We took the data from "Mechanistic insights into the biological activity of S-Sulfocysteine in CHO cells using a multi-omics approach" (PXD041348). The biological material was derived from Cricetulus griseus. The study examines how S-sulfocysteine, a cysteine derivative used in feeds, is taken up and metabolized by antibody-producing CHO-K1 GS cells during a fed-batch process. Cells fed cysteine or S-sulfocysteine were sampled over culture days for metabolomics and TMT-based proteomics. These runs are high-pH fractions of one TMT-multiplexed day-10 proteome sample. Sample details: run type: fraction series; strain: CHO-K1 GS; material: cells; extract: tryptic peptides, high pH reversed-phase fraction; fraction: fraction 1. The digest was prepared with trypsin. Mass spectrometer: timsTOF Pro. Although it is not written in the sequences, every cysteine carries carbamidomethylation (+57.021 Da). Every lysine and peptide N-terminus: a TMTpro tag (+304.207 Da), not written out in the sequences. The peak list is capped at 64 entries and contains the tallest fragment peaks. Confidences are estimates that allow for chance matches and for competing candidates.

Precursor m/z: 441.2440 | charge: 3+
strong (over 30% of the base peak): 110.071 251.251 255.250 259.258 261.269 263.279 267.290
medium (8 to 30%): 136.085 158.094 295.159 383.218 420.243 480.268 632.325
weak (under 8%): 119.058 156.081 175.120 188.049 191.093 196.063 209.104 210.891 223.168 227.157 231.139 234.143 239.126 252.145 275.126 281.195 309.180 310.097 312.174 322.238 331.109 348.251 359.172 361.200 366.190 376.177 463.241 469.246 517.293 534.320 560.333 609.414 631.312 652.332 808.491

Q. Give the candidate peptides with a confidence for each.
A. DPDPLPAHR (firm)

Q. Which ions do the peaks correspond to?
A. 175.12 [y1]; 312.17 [y2]; 383.22 [y3]; 480.27 [y4]; 420.24 [b1]; 517.29 [b2]; 632.33 [b3]; 158.09 [y1-NH3]; 366.19 [y3-NH3]; 463.24 [y4-NH3]; 110.07 [imm H]